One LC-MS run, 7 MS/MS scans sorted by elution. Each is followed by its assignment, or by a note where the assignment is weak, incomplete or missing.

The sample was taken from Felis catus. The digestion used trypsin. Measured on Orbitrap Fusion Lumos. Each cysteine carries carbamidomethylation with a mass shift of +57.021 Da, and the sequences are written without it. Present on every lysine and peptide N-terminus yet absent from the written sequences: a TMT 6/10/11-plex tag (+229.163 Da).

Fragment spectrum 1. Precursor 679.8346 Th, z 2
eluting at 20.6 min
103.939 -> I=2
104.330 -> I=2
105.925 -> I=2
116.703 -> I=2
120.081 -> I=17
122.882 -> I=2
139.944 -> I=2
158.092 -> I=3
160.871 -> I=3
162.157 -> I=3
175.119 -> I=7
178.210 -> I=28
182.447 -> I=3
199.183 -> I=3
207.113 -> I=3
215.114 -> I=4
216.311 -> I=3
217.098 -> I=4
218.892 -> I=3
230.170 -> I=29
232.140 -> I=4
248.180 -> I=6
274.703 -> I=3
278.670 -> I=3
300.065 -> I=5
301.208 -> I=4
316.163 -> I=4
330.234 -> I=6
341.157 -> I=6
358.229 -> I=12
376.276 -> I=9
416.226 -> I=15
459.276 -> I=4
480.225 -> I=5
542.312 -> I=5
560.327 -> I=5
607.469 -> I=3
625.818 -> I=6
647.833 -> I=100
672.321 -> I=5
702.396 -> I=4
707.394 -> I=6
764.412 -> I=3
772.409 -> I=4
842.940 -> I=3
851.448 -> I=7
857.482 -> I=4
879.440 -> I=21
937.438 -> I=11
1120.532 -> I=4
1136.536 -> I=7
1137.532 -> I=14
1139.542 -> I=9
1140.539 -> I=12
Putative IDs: {"QTTFGDM[+15.9949]TGR": 0.98}
Calculated monoisotopic mass: 1357.6499 Da
Cleavages seen: 8 of 9
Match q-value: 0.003
Species: Felis catus
Order not shown by the fragments: M7-T8
Labelled peaks:
Imm-F 120.08
y1-NH3+ 158.09
y1+ 175.12
y2-NH3+ 215.11
whole tag 230.17
y2+ 232.14
y3-NH3+ 316.16
a1+ 330.23
b1+ 358.23
y4-CH4SO+ 416.23
b2+ 459.28
y4+ 480.23
b3-H2O+ 542.31
b3+ 560.33
parent-CH4SO++ 647.83
b4+ 707.39
b5+ 764.41
a6+ 851.45
b6+ 879.44
y9-CH4SO+ 937.44

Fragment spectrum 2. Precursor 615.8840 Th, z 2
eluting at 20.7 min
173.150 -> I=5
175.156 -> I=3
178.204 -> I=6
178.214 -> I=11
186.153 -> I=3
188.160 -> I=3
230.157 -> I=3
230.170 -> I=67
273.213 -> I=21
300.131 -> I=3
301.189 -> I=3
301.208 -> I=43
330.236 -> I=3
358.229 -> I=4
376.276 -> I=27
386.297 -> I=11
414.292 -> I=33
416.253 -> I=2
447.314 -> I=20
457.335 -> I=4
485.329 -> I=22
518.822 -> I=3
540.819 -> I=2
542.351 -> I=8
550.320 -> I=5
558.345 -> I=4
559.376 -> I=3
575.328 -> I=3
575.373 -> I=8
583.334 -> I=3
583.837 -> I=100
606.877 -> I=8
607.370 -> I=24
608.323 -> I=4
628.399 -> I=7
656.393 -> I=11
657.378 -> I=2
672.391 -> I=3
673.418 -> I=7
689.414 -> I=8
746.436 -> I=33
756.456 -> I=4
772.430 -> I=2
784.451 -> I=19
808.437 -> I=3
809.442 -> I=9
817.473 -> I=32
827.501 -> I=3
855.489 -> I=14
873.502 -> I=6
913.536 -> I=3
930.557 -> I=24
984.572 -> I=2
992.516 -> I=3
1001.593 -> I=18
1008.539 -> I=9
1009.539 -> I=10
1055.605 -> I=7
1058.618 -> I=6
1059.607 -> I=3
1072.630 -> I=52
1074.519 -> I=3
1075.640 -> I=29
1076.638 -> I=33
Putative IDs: {"ALGAGGQAK": 0.45, "LAAGGGQAK": 0.10, "LAGAGGQAK": 0.10}
The order of two neighbouring residues is in doubt.
Labelled peaks, assuming the first:
whole tag 230.17
a1+ 273.21
b1+ 301.21
y1+ 376.28
a2+ 386.30
b2+ 414.29
y2+ 447.31
b4+ 542.35
y3-NH3+ 558.35
y3+ 575.37
parent-H2O++ 606.88
parent-NH3++ 607.37
a6+ 628.40
b6+ 656.39
y5-NH3+ 672.39
y5+ 689.41
a7+ 756.46
b7+ 784.45
y7+ 817.47
b8+ 855.49
y8-NH3+ 913.54
y8+ 930.56

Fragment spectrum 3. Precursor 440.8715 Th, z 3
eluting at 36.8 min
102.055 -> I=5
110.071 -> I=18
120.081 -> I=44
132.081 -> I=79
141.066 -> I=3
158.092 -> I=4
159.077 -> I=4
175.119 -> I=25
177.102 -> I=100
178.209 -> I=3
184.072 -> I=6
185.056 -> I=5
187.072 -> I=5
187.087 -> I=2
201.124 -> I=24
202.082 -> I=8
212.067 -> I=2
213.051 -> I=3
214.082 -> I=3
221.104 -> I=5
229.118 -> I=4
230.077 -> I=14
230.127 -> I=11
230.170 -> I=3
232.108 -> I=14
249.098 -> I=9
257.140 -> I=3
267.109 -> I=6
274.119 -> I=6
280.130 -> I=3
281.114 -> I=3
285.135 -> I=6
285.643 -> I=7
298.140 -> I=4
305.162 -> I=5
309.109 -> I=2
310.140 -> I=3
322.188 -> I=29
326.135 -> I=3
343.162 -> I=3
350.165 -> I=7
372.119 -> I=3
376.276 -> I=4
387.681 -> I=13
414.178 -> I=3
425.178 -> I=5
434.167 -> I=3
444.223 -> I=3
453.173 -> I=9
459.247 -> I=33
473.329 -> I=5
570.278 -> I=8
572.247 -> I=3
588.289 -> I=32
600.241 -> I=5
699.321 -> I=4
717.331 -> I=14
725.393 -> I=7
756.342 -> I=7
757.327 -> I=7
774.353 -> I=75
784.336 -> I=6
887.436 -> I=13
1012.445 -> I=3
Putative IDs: unassigned

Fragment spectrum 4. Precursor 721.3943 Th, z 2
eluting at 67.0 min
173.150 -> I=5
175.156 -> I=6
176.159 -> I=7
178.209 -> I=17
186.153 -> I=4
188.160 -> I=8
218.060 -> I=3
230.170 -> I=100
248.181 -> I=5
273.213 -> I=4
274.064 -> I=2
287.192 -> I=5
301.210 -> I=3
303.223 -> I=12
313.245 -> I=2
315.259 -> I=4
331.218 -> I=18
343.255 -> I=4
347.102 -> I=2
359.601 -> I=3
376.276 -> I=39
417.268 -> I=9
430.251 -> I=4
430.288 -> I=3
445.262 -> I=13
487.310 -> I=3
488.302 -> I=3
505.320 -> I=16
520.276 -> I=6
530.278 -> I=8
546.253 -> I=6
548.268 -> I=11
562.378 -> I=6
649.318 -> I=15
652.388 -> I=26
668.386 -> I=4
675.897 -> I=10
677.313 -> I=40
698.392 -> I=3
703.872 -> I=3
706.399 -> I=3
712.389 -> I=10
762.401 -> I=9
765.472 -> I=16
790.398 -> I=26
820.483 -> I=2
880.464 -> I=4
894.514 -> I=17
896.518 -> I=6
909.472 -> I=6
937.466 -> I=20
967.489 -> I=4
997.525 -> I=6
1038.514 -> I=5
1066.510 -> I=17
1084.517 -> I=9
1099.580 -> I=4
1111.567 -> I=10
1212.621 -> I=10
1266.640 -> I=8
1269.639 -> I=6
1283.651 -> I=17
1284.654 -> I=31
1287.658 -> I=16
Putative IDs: unknown

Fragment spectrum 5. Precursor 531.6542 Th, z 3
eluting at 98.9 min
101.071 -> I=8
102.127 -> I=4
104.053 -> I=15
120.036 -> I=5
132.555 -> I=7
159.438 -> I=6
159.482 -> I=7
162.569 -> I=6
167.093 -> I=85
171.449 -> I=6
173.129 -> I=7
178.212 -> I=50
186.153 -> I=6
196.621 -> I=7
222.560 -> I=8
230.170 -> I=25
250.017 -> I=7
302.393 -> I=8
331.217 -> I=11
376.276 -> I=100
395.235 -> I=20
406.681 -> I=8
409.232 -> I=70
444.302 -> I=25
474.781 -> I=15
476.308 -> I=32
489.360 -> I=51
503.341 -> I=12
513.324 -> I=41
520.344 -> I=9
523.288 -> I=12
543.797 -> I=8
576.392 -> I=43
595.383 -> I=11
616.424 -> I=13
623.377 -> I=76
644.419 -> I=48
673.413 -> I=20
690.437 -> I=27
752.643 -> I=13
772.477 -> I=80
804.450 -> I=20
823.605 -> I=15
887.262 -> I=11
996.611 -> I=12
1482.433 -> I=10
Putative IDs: {"TLSLQMNSLK": 0.99}
Calculated monoisotopic mass: 1591.9373 Da
Cleavages seen: 8 of 9
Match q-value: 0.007
Order not shown by the fragments: S3-L4
Labelled peaks:
Imm-Q 101.07
Imm-M 104.05
whole tag 230.17
b1+ 331.22
y1+ 376.28
b2+ 444.30
y2+ 489.36
a3+ 503.34
b3-H2O+ 513.32
y3+ 576.39
a4+ 616.42
b4+ 644.42
y4-NH3+ 673.41
y4+ 690.44
b5+ 772.48
y5-NH3+ 804.45

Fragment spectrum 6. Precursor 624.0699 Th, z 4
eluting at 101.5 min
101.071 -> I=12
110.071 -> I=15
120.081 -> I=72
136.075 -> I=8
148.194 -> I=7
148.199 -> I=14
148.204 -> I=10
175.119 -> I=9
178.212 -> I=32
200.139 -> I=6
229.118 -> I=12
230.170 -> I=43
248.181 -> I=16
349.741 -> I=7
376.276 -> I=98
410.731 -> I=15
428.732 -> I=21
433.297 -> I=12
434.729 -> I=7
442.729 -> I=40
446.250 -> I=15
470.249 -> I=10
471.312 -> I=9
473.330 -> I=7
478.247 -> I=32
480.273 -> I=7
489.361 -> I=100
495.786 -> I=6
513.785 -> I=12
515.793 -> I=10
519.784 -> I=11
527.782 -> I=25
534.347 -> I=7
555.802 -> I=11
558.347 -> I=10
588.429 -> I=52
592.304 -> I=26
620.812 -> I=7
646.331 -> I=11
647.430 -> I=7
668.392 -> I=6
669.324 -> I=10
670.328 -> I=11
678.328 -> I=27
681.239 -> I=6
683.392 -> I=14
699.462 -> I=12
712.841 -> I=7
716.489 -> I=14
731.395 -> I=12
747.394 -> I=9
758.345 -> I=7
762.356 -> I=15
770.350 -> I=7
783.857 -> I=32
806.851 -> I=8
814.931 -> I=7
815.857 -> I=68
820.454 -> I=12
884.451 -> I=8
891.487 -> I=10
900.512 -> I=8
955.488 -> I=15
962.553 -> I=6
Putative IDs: {"QLM[+15.9949]EHAVEGDCDFQVLK": 0.98}
Calculated monoisotopic mass: 2492.2445 Da
Cleavages seen: 14 of 16
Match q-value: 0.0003
Species: Felis catus
Order not shown by the fragments: Q1-L2, M3-E4
Labelled peaks:
Imm-Q 101.07
Imm-H 110.07
Imm-F 120.08
internal-VE 229.12
whole tag 230.17
y1+ 376.28
b5++ 442.73
b2+ 471.31
b6++ 478.25
y2+ 489.36
b7++ 527.78
y3+ 588.43
b8++ 592.30
b9++ 620.81
b10-H2O++ 669.32
b10++ 678.33
b4-CH4SO+ 683.39
y4-NH3+ 699.46
y4+ 716.49
b4+ 747.39
b11++ 758.35
b12-H2O++ 806.85
b12++ 815.86
b5-CH4SO+ 820.45
b5+ 884.45
b6-CH4SO+ 891.49
b6+ 955.49

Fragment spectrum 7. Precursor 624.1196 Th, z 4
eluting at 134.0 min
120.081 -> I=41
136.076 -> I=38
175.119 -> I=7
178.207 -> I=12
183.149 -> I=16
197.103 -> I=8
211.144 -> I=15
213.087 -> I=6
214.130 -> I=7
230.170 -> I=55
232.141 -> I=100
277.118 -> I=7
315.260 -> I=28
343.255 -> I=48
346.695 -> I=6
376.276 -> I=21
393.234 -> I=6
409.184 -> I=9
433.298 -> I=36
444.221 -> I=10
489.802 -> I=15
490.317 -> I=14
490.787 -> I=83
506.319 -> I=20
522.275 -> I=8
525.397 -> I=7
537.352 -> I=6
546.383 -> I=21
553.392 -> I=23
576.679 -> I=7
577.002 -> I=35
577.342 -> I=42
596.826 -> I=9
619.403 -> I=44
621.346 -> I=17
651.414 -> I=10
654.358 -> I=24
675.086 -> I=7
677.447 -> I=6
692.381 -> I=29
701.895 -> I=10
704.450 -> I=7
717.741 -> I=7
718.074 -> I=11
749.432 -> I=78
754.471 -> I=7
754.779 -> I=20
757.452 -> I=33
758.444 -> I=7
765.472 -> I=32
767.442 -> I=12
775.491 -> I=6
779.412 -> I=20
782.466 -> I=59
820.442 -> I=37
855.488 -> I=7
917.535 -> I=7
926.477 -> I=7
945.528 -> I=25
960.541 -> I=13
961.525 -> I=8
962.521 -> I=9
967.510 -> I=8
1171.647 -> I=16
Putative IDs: no peptide assigned
Some peaks fit a peptide that may have been co-isolated: EYVAQFEASALGK, charge 3, m/z 624.35; its peaks: y1+ 376.28, y2+ 433.30, b2+ 522.28, y3+ 546.38, b3+ 621.35, b4+ 692.38, y5+ 704.45, y6+ 775.49, b5+ 820.44, b6+ 967.51